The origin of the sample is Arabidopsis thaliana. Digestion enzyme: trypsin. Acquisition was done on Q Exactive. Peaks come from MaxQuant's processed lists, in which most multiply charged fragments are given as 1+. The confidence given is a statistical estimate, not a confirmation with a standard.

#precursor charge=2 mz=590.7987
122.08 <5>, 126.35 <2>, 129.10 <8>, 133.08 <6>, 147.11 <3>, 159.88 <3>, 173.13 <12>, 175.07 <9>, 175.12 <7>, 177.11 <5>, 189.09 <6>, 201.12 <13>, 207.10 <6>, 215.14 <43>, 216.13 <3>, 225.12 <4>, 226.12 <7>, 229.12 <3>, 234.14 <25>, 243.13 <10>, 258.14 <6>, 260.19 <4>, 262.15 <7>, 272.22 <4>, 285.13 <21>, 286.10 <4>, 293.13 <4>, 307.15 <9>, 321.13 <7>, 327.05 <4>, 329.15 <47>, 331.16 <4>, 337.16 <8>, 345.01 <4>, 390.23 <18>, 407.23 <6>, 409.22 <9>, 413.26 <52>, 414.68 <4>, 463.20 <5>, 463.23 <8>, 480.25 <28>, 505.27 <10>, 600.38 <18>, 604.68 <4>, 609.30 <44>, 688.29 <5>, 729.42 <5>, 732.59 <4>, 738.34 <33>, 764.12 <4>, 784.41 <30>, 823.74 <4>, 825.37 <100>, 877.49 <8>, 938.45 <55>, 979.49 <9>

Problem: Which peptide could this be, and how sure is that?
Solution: ELLSEEAFSR
Probability correct: 0.99

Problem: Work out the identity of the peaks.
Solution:
int(LS-CO) 173.13
y1 175.12
int(LS) 201.12
a2 215.14
b2-H2O 225.12
b2 243.13
y2 262.15
y3 409.22
y4-NH3 463.23
y4 480.25
y5 609.30
y6 738.34
y7 825.37
y8 938.45

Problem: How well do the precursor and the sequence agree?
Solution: Theory gives m/z 590.7959; the error is then +4.8 ppm.